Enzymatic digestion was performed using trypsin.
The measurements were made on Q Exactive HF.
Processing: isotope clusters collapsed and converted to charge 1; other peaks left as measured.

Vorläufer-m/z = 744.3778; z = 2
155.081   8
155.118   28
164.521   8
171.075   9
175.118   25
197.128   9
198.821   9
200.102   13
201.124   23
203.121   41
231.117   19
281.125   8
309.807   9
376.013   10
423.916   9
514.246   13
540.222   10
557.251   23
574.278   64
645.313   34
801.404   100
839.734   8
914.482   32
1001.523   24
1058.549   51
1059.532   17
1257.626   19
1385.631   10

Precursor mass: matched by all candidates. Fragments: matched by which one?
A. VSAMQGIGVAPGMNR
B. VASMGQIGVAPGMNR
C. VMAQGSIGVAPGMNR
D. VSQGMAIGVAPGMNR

VMAQGSIGVAPGMNR (C). Count the b and y ions that match: 5 for A, 5 for B, 9 for C and 5 for D.

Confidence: 0.99
Explained peaks: {"y_1 +R": 175.118, "y_5": 574.278, "y_6 +A": 645.313, "y_8 +GV": 801.404, "y_10 +SI": 1001.523, "y_11 +G": 1058.549, "y_13 +AQ": 1257.626, "b_2 +VM": 231.117, "b_10": 914.482, "y_5-NH3": 557.251, "a_2": 203.121, "internal-PG": 155.081, "internal-AQ": 200.102, "internal-SI": 201.124}